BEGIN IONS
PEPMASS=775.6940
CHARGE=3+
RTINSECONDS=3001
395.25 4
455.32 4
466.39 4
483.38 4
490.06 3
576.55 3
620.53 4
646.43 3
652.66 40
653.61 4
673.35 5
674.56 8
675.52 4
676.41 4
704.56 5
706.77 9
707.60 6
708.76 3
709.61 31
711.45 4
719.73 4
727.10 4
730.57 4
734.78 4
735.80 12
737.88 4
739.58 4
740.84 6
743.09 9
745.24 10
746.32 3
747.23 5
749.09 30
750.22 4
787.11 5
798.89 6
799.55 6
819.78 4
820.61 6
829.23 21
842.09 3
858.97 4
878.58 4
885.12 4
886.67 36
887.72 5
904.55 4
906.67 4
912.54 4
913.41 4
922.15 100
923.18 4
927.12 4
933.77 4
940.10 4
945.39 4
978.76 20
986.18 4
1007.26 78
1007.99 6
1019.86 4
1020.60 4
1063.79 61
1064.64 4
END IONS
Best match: AQLGIADEN[Deamidated]GWQEIHQAC[Carbamidomethyl]QR (confidence 0.90)
Mods: deamidation on N9 and carbamidomethylation on C18; Theoretical neutral mass: 2324.0604 Da; Precursor error: -0.1 ppm; Backbone bonds with an ion: 9 of 19
Matched peaks: {"799.55": "y6", "912.54": "y7", "706.77": "y11²⁺", "829.23": "y13²⁺", "886.67": "y14²⁺", "922.15": "y15²⁺", "978.76": "y16²⁺", "1007.26": "y17²⁺", "1063.79": "y18²⁺", "709.61": "y18³⁺", "483.38": "b5"}

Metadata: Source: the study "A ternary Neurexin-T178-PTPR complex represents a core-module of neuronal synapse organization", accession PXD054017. Species in the dataset: Mus musculus and Rattus norvegicus. Experimental condition: material: brain membrane fraction; genotype: NRX3 knockout; treatment: affinity purification with anti-NRX3; method: Orbitrap Elite, CID top10. Enzyme used for proteolysis: trypsin. Fragmentation: CID. Low-resolution MS/MS; allow 0.5 m/z on fragment masses.